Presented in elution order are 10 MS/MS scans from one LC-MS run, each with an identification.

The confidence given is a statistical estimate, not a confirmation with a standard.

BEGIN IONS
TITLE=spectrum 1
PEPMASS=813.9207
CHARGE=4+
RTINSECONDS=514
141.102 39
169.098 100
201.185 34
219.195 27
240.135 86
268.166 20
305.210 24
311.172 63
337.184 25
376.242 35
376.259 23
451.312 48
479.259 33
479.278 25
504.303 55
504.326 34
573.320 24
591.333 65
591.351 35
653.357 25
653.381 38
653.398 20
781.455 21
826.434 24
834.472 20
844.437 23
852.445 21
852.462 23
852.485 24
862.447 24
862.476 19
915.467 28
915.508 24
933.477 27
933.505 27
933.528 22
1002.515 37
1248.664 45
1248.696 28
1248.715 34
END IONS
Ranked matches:
1. [+304.2054]-AQSPSSASSSASSSPAPAAAPAVEAQSDK[+304.2054], fairly confident
Modified residues: an iTRAQ 8-plex tag on the N-terminus and an iTRAQ 8-plex tag on K29
Peak labels: 451.312 y1; 852.462 y5; 1248.664 y9; 376.242 b1; 504.303 b2; 591.333 b3; 862.447 b6; 933.477 b7; 573.320 b3-H2O; 844.437 b6-H2O; 915.467 b7-H2O; 1002.515 b8-H2O; 337.184 internal PAPA; 479.259 internal PAPAAA; 305.210 tag ion

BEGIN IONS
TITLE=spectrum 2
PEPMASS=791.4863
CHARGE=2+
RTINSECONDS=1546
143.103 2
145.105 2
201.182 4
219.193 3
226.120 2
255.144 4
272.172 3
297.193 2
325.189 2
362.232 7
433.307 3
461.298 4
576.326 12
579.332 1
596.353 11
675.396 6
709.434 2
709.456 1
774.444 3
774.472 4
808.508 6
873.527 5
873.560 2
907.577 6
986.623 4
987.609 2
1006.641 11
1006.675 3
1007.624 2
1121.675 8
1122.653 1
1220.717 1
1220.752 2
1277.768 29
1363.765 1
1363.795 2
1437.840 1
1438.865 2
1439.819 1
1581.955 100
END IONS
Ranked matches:
1. [+304.2054]-GVDVVVIPAGVPR, confident
Modified residues: an iTRAQ 8-plex tag on the N-terminus
Peak labels: 272.172 y2; 596.353 y6; 709.434 y7; 808.508 y8; 907.577 y9; 1006.641 y10; 1121.675 y11; 1220.752 y12; 362.232 b1; 461.298 b2; 576.326 b3; 675.396 b4; 774.472 b5; 873.527 b6; 986.623 b7; 255.144 y2-NH3; 579.332 y6-NH3; 433.307 a2; 1581.955 p; 226.120 internal PAG; 325.189 internal PAGV

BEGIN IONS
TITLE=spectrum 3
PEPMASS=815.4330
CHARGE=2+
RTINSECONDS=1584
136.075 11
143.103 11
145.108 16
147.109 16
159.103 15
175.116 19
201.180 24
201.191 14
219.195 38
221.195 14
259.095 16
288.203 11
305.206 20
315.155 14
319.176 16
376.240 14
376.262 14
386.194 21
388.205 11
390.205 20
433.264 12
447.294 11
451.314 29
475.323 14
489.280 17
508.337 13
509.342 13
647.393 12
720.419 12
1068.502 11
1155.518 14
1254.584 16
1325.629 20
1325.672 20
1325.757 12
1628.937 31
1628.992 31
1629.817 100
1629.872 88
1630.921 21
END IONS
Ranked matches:
1. [+304.2054]-AVC[+57.0215]TEAGMFALR, fairly confident
Modified residues: an iTRAQ 8-plex tag on the N-terminus and carbamidomethylation on C3
Peak labels: 175.116 y1; 288.203 y2; 1155.518 y10; 1254.584 y11; 376.240 b1; 475.323 b2; 489.280 y4-NH3; 1629.817 p

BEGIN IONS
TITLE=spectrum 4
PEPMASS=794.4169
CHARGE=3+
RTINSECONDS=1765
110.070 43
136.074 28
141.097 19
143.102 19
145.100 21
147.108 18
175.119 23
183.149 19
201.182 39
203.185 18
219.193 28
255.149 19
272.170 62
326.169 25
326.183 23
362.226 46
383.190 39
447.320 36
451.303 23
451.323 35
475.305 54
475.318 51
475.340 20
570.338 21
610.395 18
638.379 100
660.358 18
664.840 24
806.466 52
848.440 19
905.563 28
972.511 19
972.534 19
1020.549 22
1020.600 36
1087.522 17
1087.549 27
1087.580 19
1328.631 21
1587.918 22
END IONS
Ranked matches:
1. [+304.2054]-GIYPAVDPLDSTSTM[+15.9949]LQPR, fairly confident
Modified residues: an iTRAQ 8-plex tag on the N-terminus and oxidation on M15
Peak labels: 175.119 y1; 272.170 y2; 660.358 y5; 848.440 y7; 475.318 b2; 638.379 b3; 806.466 b5; 1020.549 b7; 255.149 y2-NH3; 972.511 y9-CH4SO; 447.320 a2; 610.395 a3; 326.169 internal DPL; 383.190 internal PAVD; 136.074 imm(Y)

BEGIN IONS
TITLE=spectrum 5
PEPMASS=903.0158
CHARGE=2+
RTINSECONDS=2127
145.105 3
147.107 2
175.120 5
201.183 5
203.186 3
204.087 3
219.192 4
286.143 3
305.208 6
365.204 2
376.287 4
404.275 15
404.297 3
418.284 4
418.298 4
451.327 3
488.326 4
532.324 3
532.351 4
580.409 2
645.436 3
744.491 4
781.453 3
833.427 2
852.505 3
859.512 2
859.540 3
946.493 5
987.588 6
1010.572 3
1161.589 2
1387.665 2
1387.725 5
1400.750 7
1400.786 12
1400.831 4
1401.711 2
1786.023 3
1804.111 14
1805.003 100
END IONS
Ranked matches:
1. [+304.2054]-LNLVDLAGSENISR, fairly confident
Modified residues: an iTRAQ 8-plex tag on the N-terminus
Peak labels: 175.120 y1; 833.427 y8; 946.493 y9; 1387.725 y13; 418.298 b1; 645.436 b3; 744.491 b4; 859.512 b5

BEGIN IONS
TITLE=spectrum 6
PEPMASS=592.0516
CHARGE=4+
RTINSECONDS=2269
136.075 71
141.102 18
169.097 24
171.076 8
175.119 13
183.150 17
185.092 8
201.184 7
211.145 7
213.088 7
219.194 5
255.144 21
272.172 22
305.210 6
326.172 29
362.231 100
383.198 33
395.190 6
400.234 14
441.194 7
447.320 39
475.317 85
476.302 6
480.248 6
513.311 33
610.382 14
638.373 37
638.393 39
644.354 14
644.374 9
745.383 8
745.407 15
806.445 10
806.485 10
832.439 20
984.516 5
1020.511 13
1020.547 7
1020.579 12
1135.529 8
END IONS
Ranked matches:
1. [+304.2054]-GIYPAVDPLDSTSTMLQPR, confident
Modified residues: an iTRAQ 8-plex tag on the N-terminus
Peak labels: 175.119 y1; 272.172 y2; 400.234 y3; 513.311 y4; 644.354 y5; 745.407 y6; 832.439 y7; 1020.511 y9; 1135.529 y10; 362.231 b1; 475.317 b2; 638.373 b3; 806.485 b5; 1020.579 b7; 255.144 y2-NH3; 383.198 y3-NH3; 447.320 a2; 610.382 a3; 141.102 internal PA-CO; 169.097 internal PA; 183.150 internal PL-CO; 185.092 internal DP-CO; 211.145 internal PL; 213.088 internal DP; 326.172 internal DPL; 441.194 internal DPLD; 480.248 internal PAVDP; 136.075 imm(Y); 305.210 tag ion

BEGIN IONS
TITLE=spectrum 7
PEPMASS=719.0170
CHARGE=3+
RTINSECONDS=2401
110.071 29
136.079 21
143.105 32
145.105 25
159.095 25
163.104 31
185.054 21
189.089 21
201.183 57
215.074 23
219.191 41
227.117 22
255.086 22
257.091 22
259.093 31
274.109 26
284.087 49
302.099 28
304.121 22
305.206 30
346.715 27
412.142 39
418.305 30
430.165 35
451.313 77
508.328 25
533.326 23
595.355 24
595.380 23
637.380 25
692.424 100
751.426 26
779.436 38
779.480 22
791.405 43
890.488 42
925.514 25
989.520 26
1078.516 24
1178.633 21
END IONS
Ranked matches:
1. [+42.0106]-GDSQYSFSLTTFSPSGK[+304.2054], fairly confident
Modified residues: acetylation on the N-terminus and an iTRAQ 8-plex tag on K17
Peak labels: 451.313 y1; 595.380 y3; 692.424 y4; 346.715 y4++; 302.099 b3; 430.165 b4; 284.087 b3-H2O; 412.142 b4-H2O

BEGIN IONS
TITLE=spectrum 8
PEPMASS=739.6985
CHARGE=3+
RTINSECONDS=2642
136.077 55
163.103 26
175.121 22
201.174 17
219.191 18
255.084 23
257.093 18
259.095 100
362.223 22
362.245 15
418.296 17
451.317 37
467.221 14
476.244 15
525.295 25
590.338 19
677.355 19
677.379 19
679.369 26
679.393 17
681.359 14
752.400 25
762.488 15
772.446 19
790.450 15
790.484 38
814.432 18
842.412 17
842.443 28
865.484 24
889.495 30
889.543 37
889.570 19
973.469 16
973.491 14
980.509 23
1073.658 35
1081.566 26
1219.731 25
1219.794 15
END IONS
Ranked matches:
1. [+304.2054]-GYPGYMYTDLATIYER, confident
Modified residues: an iTRAQ 8-plex tag on the N-terminus
Peak labels: 175.121 y1; 467.221 y3; 681.359 y5; 752.400 y6; 865.484 y7; 980.509 y8; 1081.566 y9; 525.295 b2; 679.369 b4; 842.443 b5; 973.469 b6; 136.077 imm(Y)

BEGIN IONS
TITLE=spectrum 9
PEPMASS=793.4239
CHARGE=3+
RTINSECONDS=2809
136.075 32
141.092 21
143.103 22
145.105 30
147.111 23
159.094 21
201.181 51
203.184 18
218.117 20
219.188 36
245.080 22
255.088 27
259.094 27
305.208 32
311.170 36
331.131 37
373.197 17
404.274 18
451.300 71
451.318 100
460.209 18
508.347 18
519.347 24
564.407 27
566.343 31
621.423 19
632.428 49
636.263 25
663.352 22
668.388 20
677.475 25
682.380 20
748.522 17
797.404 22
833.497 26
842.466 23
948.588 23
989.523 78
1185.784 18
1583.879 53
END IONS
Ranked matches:
1. [+304.2054]-TIIWNGPM[+15.9949]GVFEFDK[+304.2054], fairly confident
Modified residues: an iTRAQ 8-plex tag on the N-terminus, oxidation on M8 and an iTRAQ 8-plex tag on K15
Peak labels: 451.318 y1; 566.343 y2; 842.466 y4; 989.523 y5; 519.347 b2; 632.428 b3; 159.094 imm(W)

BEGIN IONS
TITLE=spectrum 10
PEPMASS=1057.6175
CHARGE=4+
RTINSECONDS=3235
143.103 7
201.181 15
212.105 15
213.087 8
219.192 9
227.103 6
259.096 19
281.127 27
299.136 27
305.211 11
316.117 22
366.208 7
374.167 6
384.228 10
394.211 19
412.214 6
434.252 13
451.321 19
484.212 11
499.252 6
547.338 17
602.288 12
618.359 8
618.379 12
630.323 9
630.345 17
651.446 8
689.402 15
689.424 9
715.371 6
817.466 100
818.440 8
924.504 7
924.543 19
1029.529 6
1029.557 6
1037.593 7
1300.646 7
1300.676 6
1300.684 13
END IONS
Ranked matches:
1. [+304.2054]-ELAAQPDVDGFLVGGASLK[+304.2054]PEFIDIINSATVK[+304.2054], fairly confident
Modified residues: an iTRAQ 8-plex tag on the N-terminus, an iTRAQ 8-plex tag on K19 and an iTRAQ 8-plex tag on K32
Peak labels: 451.321 y1; 651.446 y3; 434.252 b1; 547.338 b2; 618.379 b3; 689.424 b4; 817.466 b5; 1029.557 b7; 1300.676 b10; 374.167 internal NSAT; 384.228 internal LAAQ; 602.288 internal PEFID; 715.371 internal PEFIDI; 305.211 tag ion

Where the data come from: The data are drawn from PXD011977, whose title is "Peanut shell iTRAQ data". Material from Arachis hypogaea was analysed. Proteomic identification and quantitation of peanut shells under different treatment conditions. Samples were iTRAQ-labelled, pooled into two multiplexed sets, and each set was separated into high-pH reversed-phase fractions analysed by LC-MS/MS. The sample: run type: fraction series; material: shell; extract: high-pH reversed-phase peptide fraction; itraq channels: mixed treatment conditions. Digestion was done with trypsin. Instrument of acquisition: TripleTOF 5600.